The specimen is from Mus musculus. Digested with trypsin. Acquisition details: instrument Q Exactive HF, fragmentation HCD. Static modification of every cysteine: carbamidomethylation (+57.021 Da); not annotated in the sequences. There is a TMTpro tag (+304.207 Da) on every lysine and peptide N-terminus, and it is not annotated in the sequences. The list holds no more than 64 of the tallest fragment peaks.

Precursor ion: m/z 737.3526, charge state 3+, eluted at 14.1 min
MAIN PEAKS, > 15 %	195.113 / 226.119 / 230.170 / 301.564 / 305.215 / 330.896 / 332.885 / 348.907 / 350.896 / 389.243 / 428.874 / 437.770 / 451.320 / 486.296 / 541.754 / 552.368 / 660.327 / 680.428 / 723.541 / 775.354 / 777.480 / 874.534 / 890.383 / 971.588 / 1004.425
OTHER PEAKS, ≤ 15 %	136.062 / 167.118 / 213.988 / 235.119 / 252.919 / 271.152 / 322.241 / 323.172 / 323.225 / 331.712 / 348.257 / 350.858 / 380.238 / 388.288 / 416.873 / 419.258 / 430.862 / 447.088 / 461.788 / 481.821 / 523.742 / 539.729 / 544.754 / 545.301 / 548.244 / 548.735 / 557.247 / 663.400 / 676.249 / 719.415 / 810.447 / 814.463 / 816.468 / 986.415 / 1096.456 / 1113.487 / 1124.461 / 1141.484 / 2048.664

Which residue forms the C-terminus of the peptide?
Lysine [K].

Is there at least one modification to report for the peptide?
Yes, this peptide carries phosphorylation on S3.

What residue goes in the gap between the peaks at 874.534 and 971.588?
Between the peaks lies a gap of 97.054, matching proline (P), for which the residue mass is 97.053.

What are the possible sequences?
NGS[+79.9663]DDDNHPPPQTK - 99%

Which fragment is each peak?
167.118 → int(PP-CO)
195.113 → int(PP)
226.119 → int(PQ)
235.119 → int(HP)
305.215 → intact tag
323.172 → int(PPQ)
331.712 → y3-H2O++
380.238 → y4-H2O++
389.243 → y4++
419.258 → b1
437.770 → y5++
451.320 → y1
486.296 → y6++
545.301 → b3-H3PO4
552.368 → y2
660.327 → b4-H3PO4
663.400 → y3-NH3
680.428 → y3
775.354 → b5-H3PO4
777.480 → y4
874.534 → y5
890.383 → b6-H3PO4
971.588 → y6
1004.425 → b7-H3PO4
1141.484 → b8-H3PO4

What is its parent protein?
Protein FAM104A (Vcf1, Q3TYF6), residues 81 to 94.

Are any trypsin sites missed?
Count: 0.

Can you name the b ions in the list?
b1.

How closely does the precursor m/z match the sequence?
Against the calculated m/z of 737.3505, the error is +2.8 ppm.